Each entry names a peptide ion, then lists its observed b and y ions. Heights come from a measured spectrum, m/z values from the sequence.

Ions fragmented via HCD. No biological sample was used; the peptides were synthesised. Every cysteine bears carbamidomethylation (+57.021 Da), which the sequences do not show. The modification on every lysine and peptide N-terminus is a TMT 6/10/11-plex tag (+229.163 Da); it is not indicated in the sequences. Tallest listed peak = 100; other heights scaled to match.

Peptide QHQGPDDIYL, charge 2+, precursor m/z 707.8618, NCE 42
132.102 ... 2 (y_1)
295.165 ... 9 (y_2)
358.229 ... 51 (b_1)
389.214 ... 5 (b_5++)
446.727 ... 34 (b_6++)
495.288 ... 80 (b_2)
504.241 ... 100 (b_7++)
623.346 ... 44 (b_3)
680.368 ... 23 (b_4)
892.447 ... 3 (b_6)
1007.474 ... 21 (b_7)
1120.558 ... 1 (b_8)

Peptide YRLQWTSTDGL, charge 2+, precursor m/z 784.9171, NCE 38
132.102 ... 11 (y_1)
189.123 ... 12 (y_2)
304.150 ... 10 (y_3)
393.234 ... 4 (b_1)
405.198 ... 4 (y_4)
488.782 ... 5 (b_5++)
539.306 ... 13 (b_6++)
549.335 ... 6 (b_2)
582.822 ... 12 (b_7++)
633.346 ... 10 (b_8++)
662.419 ... 7 (b_3)
690.859 ... 100 (b_9++)
719.370 ... 17 (b_10++)
790.477 ... 11 (b_4)
976.557 ... 4 (b_5)
1164.636 ... 3 (b_7)

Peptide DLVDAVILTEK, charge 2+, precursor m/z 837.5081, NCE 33
345.197 ... 55 (b_1)
376.276 ... 53 (y_1)
458.281 ... 48 (b_2)
505.318 ... 27 (y_2)
557.350 ... 48 (b_3)
606.366 ... 47 (y_3)
672.377 ... 100 (b_4)
719.450 ... 48 (y_4)
743.414 ... 45 (b_5)
832.534 ... 49 (y_5)
842.482 ... 66 (b_6)
931.603 ... 18 (y_6)
955.566 ... 34 (b_7)
1002.640 ... 39 (y_7)
1068.650 ... 16 (b_8)
1117.667 ... 22 (y_8)
1169.698 ... 5 (b_9)
1216.735 ... 10 (y_9)
1298.740 ... 4 (b_10)
1329.819 ... 8 (y_10)

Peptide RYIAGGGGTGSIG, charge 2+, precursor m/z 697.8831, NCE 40
189.123 ... 36 (y_2)
276.155 ... 3 (y_3)
386.271 ... 21 (b_1)
424.253 ... 7 (b_6++)
452.764 ... 16 (b_7++)
481.274 ... 39 (b_8++)
531.798 ... 59 (b_9++)
549.335 ... 8 (b_2)
560.309 ... 100 (b_10++)
603.825 ... 43 (b_11++)
660.367 ... 2 (b_12++)
662.419 ... 8 (b_3)
733.456 ... 7 (b_4)
790.477 ... 7 (b_5)
847.499 ... 5 (b_6)
904.520 ... 8 (b_7)
961.542 ... 18 (b_8)
1062.589 ... 6 (b_9)
1119.611 ... 16 (b_10)
1206.643 ... 12 (b_11)

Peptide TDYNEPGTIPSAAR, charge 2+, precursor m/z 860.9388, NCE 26
175.119 ... 23 (y_1)
331.218 ... 18 (b_1)
446.245 ... 73 (b_2)
501.278 ... 36 (y_5)
609.308 ... 14 (b_3)
614.362 ... 5 (y_6)
723.351 ... 18 (b_4)
869.484 ... 100 (y_9)
998.527 ... 9 (y_10)
1107.516 ... 14 (b_8)
1112.569 ... 14 (y_11)
1220.600 ... 32 (b_9)
1275.633 ... 45 (y_12)
1390.660 ... 14 (y_13)
1546.759 ... 9 (b_13)

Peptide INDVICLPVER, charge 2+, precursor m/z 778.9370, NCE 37
175.119 ... 65 (y_1)
304.162 ... 7 (y_2)
343.254 ... 33 (b_1)
387.202 ... 1 (y_6++)
403.230 ... 1 (y_3)
457.297 ... 13 (b_2)
500.283 ... 26 (y_4)
572.324 ... 100 (b_3)
613.367 ... 11 (y_5)
671.393 ... 50 (b_4)
773.397 ... 18 (y_6)
784.477 ... 41 (b_5)
886.482 ... 22 (y_7)
944.507 ... 43 (b_6)
985.550 ... 67 (y_8)
1057.591 ... 29 (b_7)
1100.577 ... 14 (y_9)
1154.644 ... 2 (b_8)
1214.620 ... 47 (y_10)
1253.713 ... 3 (b_9)
1382.755 ... 14 (b_10)

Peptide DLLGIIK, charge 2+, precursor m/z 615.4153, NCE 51
345.197 ... 100 (b_1)
376.276 ... 22 (y_1)
458.281 ... 27 (b_2)
489.360 ... 11 (y_2)
571.365 ... 13 (b_3)
602.444 ... 2 (y_3)
628.387 ... 29 (b_4)
659.465 ... 4 (y_4)
741.471 ... 3 (b_5)
772.549 ... 2 (y_5)
885.633 ... 1 (y_6)

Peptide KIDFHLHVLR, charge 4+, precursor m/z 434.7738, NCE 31
175.119 ... 17 (y_1)
262.669 ... 49 (y_4++)
288.203 ... 12 (y_2)
294.218 ... 2 (b_1++)
319.211 ... 14 (y_5++)
350.760 ... 2 (b_2++)
367.227 ... 9 (b_5+++)
387.271 ... 37 (y_3)
387.740 ... 6 (y_6++)
404.922 ... 1 (b_6+++)
408.273 ... 100 (b_3++)
450.608 ... 5 (b_7+++)
461.275 ... 18 (y_7++)
481.807 ... 58 (b_4++)
483.631 ... 3 (b_8+++)
524.330 ... 61 (y_4)
550.337 ... 74 (b_5++)
575.330 ... 2 (y_9++)
606.879 ... 18 (b_6++)
637.414 ... 21 (y_5)
774.473 ... 2 (y_6)
815.539 ... 5 (b_3)
962.608 ... 6 (b_4)

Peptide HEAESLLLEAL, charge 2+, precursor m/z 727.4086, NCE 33
132.102 ... 15 (y_1)
203.139 ... 15 (y_2)
332.182 ... 4 (y_3)
367.229 ... 3 (b_1)
392.195 ... 56 (b_5++)
445.266 ... 3 (y_4)
448.737 ... 100 (b_6++)
496.272 ... 7 (b_2)
505.279 ... 98 (b_7++)
561.821 ... 19 (b_8++)
567.309 ... 4 (b_3)
626.343 ... 19 (b_9++)
661.861 ... 2 (b_10++)
696.351 ... 10 (b_4)
783.383 ... 24 (b_5)
896.468 ... 61 (b_6)
1009.552 ... 61 (b_7)
1122.636 ... 13 (b_8)
1251.678 ... 5 (b_9)

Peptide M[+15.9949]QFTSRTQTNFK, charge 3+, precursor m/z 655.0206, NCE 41
376.276 ... 100 (y_1)
377.206 ... 12 (b_1)
505.264 ... 14 (b_2)
523.344 ... 69 (y_2)
562.325 ... 24 (y_7++)
605.841 ... 69 (y_8++)
637.387 ... 61 (y_3)
652.333 ... 10 (b_3)
656.365 ... 39 (y_9++)
729.899 ... 27 (y_10++)
738.435 ... 67 (y_4)
753.380 ... 6 (b_4)
793.928 ... 41 (y_11++)
866.493 ... 27 (y_5)
967.541 ... 39 (y_6)
1587.779 ... 45 (b_11)

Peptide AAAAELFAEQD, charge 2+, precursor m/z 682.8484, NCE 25
134.045 ... 3 (y_1)
262.103 ... 56 (y_2)
391.146 ... 9 (y_3)
443.282 ... 4 (b_3)
462.183 ... 9 (y_4)
514.319 ... 10 (b_4)
609.251 ... 5 (y_5)
643.361 ... 52 (b_5)
756.445 ... 100 (b_6)
903.514 ... 53 (b_7)
974.551 ... 40 (b_8)
1103.593 ... 31 (b_9)

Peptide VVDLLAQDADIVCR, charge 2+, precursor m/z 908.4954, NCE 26
175.119 ... 17 (y_1)
329.239 ... 48 (b_1)
335.150 ... 9 (y_2)
428.307 ... 28 (b_2)
434.218 ... 11 (y_3)
543.334 ... 100 (b_3)
547.302 ... 73 (y_4)
656.418 ... 32 (b_4)
662.329 ... 6 (y_5)
733.366 ... 69 (y_6)
769.502 ... 45 (b_5)
840.539 ... 25 (b_6)
848.393 ... 13 (y_7)
968.598 ... 13 (b_7)
976.452 ... 18 (y_8)
1047.489 ... 40 (y_9)
1083.625 ... 50 (b_8)
1160.573 ... 23 (y_10)
1269.689 ... 45 (b_10)
1273.657 ... 66 (y_11)
1382.773 ... 11 (b_11)
1388.684 ... 22 (y_12)
1487.752 ... 33 (y_13)

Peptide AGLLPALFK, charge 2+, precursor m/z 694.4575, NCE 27
301.207 ... 19 (b_1)
358.229 ... 6 (b_2)
376.276 ... 18 (y_1)
402.763 ... 3 (y_5++)
459.305 ... 2 (y_6++)
471.313 ... 32 (b_3)
523.344 ... 10 (y_2)
584.397 ... 100 (b_4)
636.428 ... 6 (y_3)
681.450 ... 1 (b_5)
707.465 ... 2 (y_4)
804.518 ... 59 (y_5)
865.571 ... 5 (b_7)
917.602 ... 9 (y_6)
1030.686 ... 2 (y_7)
1087.708 ... 5 (y_8)

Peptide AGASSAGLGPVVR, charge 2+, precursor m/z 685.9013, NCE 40
175.119 ... 100 (y_1)
274.187 ... 10 (y_2)
301.207 ... 44 (b_1)
358.229 ... 29 (b_2)
373.256 ... 1 (y_3)
429.266 ... 30 (b_3)
470.309 ... 14 (y_4)
516.298 ... 21 (b_4)
527.330 ... 17 (y_5)
603.330 ... 24 (b_5)
640.414 ... 6 (y_6)
674.367 ... 26 (b_6)
697.436 ... 14 (y_7)
731.389 ... 90 (b_7)
768.473 ... 13 (y_8)
844.473 ... 41 (b_8)
855.505 ... 14 (y_9)
901.494 ... 83 (b_9)
942.537 ... 21 (y_10)
998.547 ... 3 (b_10)
1013.574 ... 11 (y_11)
1070.595 ... 46 (y_12)
1097.615 ... 11 (b_11)
1196.684 ... 19 (b_12)